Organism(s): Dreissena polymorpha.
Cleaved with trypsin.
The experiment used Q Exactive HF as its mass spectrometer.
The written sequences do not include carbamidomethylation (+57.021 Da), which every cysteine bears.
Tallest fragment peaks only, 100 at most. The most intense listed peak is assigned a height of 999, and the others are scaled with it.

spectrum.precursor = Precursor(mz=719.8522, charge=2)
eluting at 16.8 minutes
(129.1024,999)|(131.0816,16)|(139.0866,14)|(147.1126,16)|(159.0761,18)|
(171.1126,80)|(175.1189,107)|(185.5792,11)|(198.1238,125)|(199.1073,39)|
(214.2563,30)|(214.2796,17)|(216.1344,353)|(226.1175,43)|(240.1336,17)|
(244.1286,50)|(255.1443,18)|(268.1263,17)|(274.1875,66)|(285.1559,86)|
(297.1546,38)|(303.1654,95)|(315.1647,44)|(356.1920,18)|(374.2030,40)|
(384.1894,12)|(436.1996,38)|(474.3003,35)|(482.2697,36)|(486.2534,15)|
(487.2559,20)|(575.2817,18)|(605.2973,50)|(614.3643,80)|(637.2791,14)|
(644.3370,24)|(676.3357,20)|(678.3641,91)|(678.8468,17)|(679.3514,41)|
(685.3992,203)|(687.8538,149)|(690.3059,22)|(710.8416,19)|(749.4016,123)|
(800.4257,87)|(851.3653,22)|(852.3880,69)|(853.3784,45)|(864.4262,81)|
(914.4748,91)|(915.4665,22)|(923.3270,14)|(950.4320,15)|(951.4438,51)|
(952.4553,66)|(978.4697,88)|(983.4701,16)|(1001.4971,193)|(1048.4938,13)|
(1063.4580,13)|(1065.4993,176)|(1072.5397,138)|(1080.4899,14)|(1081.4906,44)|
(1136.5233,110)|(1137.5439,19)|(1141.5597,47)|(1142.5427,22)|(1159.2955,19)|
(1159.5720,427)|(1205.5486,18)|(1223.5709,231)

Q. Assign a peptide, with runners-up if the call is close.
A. SKSASNDAGM[Oxidation]SIVR [0.99]

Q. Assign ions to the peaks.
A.
y1+	175.1189
b2-H2O+	198.1238
b2-NH3+	199.1073
b2+	216.1344
y2+	274.1875
b3-H2O+	285.1559
b3+	303.1654
b4-H2O+	356.1920
b4+	374.2030
y4+	474.3003
b6+	575.2817
y6-CH4SO+	614.3643
y13-CH4SO++	644.3370
y13++	676.3357
y6+	678.3641
y7-CH4SO+	685.3992
prec-CH4SO++	687.8538
b7+	690.3059
prec-H2O++	710.8416
y7+	749.4016
y8-CH4SO+	800.4257
y8+	864.4262
y9-CH4SO+	914.4748
y9+	978.4697
y10-CH4SO+	1001.4971
y10+	1065.4993
y11-CH4SO+	1072.5397
y12-CH4SO+	1159.5720
y12-H2O+	1205.5486
y12+	1223.5709

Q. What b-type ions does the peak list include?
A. b2, b3, b4, b6 and b7.

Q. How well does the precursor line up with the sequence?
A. Against the calculated m/z of 719.8514, the error is +1.1 ppm.

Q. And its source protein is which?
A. Alpha-macroglobulin receptor-binding domain-containing protein (DPMN_092859, A0A9D4L2A4), residues 310 to 323 (not unique: other genes encoding it, 1).